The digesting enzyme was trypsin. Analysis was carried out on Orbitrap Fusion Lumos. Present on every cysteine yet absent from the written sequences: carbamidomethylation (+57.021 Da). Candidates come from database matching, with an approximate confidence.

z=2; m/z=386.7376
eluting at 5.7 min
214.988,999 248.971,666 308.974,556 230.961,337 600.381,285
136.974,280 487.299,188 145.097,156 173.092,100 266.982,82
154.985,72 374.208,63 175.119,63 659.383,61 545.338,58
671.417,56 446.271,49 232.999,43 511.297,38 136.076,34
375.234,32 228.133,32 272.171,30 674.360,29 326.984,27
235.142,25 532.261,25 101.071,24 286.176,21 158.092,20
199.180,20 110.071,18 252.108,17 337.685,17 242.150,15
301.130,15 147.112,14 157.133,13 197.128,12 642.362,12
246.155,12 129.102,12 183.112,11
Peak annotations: y1 +R 175.119; y2 +A 246.155; y4 +LQ 487.299; y5 +L 600.381; y6 +A 671.417; b2 +TA 173.092; b3 +L 286.176; y1-NH3 158.092; a2 145.097; imm. Q 101.071
Top hit: TALLQAR
Confidence: 99%
Alternatives: n/a
Mods: none; Formula: C33H61N11O10; Precursor error: +0.5 ppm; Share of listed intensity explained: 20%; Backbone bonds with an ion: 5 of 6; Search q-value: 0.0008